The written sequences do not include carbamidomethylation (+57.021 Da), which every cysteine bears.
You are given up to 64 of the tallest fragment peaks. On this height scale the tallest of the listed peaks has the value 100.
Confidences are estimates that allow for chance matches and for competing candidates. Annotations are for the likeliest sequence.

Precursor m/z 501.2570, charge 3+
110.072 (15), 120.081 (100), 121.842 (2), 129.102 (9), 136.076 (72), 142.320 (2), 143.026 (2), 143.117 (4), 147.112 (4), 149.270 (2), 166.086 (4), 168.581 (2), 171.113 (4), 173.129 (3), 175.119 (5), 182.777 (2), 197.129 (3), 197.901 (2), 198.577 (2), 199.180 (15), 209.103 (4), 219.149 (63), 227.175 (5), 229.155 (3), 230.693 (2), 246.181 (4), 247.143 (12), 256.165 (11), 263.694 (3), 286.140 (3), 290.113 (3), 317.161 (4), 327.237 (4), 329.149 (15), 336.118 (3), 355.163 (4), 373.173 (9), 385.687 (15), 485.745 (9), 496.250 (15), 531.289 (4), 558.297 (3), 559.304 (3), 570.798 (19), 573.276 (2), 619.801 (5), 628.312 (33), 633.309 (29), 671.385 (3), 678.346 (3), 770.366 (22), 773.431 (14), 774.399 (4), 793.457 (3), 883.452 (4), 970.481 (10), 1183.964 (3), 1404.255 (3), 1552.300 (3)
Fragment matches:
mz,ion
175.119,y1+ +R
496.250,y4+ +SFS
633.309,y5+ +H
317.161,y5++
770.366,y6+ +H
385.687,y6++
883.452,y7+ +I
970.481,y8+ +S
485.745,y8++
570.798,y10++ +GL
628.312,y11++ +D
247.143,b2+ +FV
619.801,y11-NH3++
219.149,a2+
143.117,int GL-CO
171.113,int GL
286.140,int DGL
373.173,int DGLS
110.072,imm(H)
120.081,imm(F)
Leading candidate: FVDGLSIHHSFSR [99%]
PTMs: none; Elemental formula: C68H100N20O19; Theoretical neutral mass: 1500.7474 Da; Error: +1.2 ppm; Matched intensity: 61%; Taxon: Homo sapiens; Stretches of unproven order: F1-V2, G4-L5, S10-S12

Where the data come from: Species sampled: Homo sapiens. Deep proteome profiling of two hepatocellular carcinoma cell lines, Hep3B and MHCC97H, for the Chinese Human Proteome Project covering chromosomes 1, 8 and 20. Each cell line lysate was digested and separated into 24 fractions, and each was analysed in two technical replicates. Method used for fragmentation: HCD.